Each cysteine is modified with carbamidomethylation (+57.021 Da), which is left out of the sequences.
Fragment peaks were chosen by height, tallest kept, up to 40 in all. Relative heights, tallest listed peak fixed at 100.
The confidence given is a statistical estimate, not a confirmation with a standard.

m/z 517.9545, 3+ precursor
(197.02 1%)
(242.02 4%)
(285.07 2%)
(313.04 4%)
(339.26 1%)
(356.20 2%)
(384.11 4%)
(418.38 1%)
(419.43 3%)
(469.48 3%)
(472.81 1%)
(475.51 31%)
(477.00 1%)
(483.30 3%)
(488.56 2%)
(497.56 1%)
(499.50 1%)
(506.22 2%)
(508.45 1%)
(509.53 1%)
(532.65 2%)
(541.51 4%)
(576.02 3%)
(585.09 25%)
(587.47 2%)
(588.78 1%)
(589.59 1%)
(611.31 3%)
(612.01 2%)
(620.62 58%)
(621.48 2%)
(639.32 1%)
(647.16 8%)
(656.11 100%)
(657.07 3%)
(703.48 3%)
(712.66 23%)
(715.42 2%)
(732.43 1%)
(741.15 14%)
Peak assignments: 587.47 -> y5+, 541.51 -> y9++, 585.09 -> y10++ +S, 620.62 -> y11++ +A, 656.11 -> y12++ +A, 712.66 -> y13++ +L, 475.51 -> y13+++, 741.15 -> y14++ +G, 242.02 -> b3+ +AGL, 313.04 -> b4+ +A, 384.11 -> b5+ +A, 419.43 -> b9++, 483.30 -> b10++ +Q, 611.31 -> y11-H2O++, 647.16 -> y12-H2O++ or y12-NH3++
Sequences that fit:
#1 AGLAASHTQQVLVEK - 0.99
PTMs: none; Chemical formula: C67H114N20O22; Monoisotopic mass: 1550.8417 Da; Mass error: +0.0 ppm; Share of listed intensity explained: 87%; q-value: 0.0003; Source protein: Carbamoyl phosphate synthase arginine-specific large chain, chloroplastic (CARB, B9EXM2); Protein positions: 265-279

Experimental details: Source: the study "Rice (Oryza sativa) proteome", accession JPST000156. The sample analysed here came from Oryza sativa. Conditions of this sample: material: undifferentiated cultured cells; extract: tryptic digest. Protein digestion was performed with trypsin. Tandem mass spectra were obtained on LTQ Orbitrap. The fragment scans are low resolution (about ±0.5 m/z).